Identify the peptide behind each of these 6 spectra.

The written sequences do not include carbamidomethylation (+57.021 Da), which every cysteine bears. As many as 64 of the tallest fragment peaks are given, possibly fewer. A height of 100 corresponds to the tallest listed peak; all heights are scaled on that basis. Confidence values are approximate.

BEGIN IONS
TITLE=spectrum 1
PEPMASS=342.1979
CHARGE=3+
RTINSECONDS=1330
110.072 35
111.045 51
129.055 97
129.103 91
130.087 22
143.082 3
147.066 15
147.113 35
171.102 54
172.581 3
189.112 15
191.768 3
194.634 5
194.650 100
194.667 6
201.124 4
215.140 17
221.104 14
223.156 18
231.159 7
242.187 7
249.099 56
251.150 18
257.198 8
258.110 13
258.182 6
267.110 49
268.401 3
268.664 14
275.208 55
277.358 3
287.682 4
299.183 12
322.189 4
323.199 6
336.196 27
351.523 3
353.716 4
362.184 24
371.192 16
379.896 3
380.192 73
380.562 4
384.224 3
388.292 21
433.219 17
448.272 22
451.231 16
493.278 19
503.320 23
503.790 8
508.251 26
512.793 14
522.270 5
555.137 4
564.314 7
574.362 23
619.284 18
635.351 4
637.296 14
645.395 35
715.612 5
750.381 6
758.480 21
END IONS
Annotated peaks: y3^2 194.650, y1-18 129.103, b3 380.192, b2-18 249.099, y2 275.208, b2 267.110, y6 645.395, imm H 110.072, y1 147.113, p-18^3 336.196, b3-18 362.184, y5 574.362, y4 503.320, y8^2 448.272, y1-17 130.087, y3 388.292, y7 758.480, int. HI-28 223.156, b6-18 619.284, int. HI 251.150, b4-18 433.219, b4 451.231, int. IAAD 371.192, b6 637.296, p^2 512.793, int. AAD 258.110, y8^3 299.183, y2-18 257.198, int. IK 242.187, b7 750.381, y2-17 258.182, y6^2 323.199, b5 522.270, y5^2 287.682, int. HIA 322.189, int. AA 143.082
Assignment: EHIAADIKK
Confidence: confident, 99%

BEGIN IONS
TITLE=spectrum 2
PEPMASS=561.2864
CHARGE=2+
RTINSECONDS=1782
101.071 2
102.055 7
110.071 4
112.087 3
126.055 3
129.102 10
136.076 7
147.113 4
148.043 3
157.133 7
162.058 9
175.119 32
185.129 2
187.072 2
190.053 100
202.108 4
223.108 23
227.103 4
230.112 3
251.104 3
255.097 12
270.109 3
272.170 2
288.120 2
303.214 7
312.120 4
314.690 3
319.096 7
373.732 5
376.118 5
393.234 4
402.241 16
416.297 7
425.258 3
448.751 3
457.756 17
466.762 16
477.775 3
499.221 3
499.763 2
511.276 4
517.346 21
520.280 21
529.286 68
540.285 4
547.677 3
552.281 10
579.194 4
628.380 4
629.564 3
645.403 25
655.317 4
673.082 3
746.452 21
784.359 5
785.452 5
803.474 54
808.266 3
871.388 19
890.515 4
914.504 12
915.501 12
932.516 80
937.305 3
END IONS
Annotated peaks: b1 190.053, y8 932.516, p-64^2 529.286, y7 803.474, y1 175.119, y5 645.403, y6 746.452, y4 517.346, y8-18^2 457.756, y7^2 402.241, y8^2 466.762, y8-18 914.504, y8-18 M+1 915.501, b2-64 255.097, p-18^2 552.281, a1 162.058, imm E 102.055, y3 416.297, y2 303.214, b2 319.096, y6^2 373.732, b3 376.118, b3-64 312.120, y5-17 628.380, y7-18^2 393.234, imm R-17 112.087, y5-17^2 314.690, int. EGT-18 270.109, int. TQ 230.112, int. EGT 288.120, int. EG 187.072, imm Q 101.071
Assignment: (ac)-M(ox)EGTQTLKR
Confidence: confident, 99%

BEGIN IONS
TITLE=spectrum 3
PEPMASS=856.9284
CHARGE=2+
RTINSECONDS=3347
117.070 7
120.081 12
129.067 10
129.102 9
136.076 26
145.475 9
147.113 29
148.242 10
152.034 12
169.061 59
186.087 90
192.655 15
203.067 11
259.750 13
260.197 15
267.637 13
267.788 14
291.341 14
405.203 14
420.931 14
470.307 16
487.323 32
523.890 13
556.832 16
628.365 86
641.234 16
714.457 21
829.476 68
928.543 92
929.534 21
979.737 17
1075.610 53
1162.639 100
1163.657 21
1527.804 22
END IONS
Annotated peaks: y10 1162.639, y8 928.543, b2 186.087, y7 829.476, b2-17 169.061, y9 1075.610, y4 487.323, y1 147.113, imm Y 136.076, y6 714.457, y2 260.197, imm F 120.081, int. SN(deam) 203.067, y1-18 129.102
Assignment: GQSN(deam)YSFVDNLNLLK
Confidence: confident, 98%

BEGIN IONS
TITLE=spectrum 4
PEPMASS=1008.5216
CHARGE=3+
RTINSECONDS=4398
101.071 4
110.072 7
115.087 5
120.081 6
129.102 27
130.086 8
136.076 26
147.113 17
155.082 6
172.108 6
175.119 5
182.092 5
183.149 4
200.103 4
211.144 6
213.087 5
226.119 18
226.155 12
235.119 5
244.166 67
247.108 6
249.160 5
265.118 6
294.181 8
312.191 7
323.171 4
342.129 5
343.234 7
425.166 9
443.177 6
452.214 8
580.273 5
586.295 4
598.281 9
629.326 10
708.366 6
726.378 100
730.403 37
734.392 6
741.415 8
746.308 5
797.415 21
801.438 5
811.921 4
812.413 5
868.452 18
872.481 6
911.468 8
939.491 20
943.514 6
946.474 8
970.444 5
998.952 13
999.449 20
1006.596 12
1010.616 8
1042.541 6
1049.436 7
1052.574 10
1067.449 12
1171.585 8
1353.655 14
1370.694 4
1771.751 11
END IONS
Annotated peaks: y6 726.378, y1-18 129.102, y7 797.415, y9 939.491, y8 868.452, y1 147.113, b13-17 1353.655, y5 629.326, y10 1052.574, int. PPQE 452.214, y1-17 130.086, int. PLT-18 294.181, b9-17 911.468, imm H 110.072, int. PLT 312.191, y6-18 708.366, a2 172.108, b20^2 1042.541, b8-17 812.413, int. PPQEQ 580.273, b2-18 182.092, int. PQP 323.171, b13 1370.694, b2 200.103, a1 101.071
Assignment: QAPQPAVHVQGQEPLTASMLAAAPPQEQK picked at isotope +1
Confidence: fairly confident, 90%

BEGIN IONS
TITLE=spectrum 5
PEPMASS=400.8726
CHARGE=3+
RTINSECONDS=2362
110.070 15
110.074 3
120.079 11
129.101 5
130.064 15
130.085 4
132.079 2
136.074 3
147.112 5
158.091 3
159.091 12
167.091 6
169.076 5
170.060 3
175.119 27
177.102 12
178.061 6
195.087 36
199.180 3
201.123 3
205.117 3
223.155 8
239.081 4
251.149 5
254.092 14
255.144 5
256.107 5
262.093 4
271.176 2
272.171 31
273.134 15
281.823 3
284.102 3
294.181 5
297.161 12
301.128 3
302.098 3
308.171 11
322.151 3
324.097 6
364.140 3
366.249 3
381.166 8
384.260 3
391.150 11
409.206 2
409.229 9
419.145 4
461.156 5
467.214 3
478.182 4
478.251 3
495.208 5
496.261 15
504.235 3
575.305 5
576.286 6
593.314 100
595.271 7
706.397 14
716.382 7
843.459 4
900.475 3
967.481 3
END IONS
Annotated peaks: y5 593.314, int. GH 195.087, y2 272.171, y1 175.119, a2 273.134, y4 496.261, imm H 110.070, y6 706.397, y5^2 297.161, imm W 159.091, int. GHI 308.171, y3 409.229, int. HI-28 223.155, int. WGH 381.166, y5-17 576.286, int. GH-28 167.091, y2-17 255.144, y5-18 575.305, int. HI 251.149, b4 495.208, b4-17 478.182, y7 843.459, int. PSH 322.151, a4 467.214, b2-17 284.102, y4-18 478.251, y8 900.475, b2 301.128, y3^2 205.117, y7^3 281.823, y1-17 158.091
Assignment: NWGHIPSHPR
Confidence: confident, 99%

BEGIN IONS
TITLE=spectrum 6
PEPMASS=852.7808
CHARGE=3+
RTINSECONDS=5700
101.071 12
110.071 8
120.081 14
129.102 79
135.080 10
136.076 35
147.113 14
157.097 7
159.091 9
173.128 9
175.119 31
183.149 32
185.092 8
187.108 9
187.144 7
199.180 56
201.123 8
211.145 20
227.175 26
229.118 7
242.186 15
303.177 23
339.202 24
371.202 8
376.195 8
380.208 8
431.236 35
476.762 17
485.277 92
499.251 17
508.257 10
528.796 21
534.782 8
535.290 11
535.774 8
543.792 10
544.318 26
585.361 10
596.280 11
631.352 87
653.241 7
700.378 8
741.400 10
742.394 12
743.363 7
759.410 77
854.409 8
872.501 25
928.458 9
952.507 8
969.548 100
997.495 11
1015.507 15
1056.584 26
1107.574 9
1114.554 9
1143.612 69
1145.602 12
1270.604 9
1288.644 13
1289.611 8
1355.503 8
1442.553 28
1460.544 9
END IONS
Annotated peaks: y8 969.548, y8^2 485.277, y5 631.352, y6 759.410, y10 1143.612, y3 431.236, int. PL-28 183.149, y1 175.119, y4 544.318, y9 1056.584, y7 872.501, int. PLQ 339.202, y2 303.177, y9^2 528.796, int. PL 211.145, y8-17^2 476.762, int. LK 242.186, imm Q 101.071, y6-18 741.400, int. SL-28 173.128, int. SV 187.108, y6-18^2 371.202, int. SL 201.123, int. SP 185.092, y6^2 380.208, int. ID 229.118, int. SP-28 157.097
Assignment: (ac)-TRLKETIDNNSVSSPLQSLQQR
Confidence: fairly confident, 90%

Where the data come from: The sample was prepared from Homo sapiens. The peptide ions were fragmented by HCD.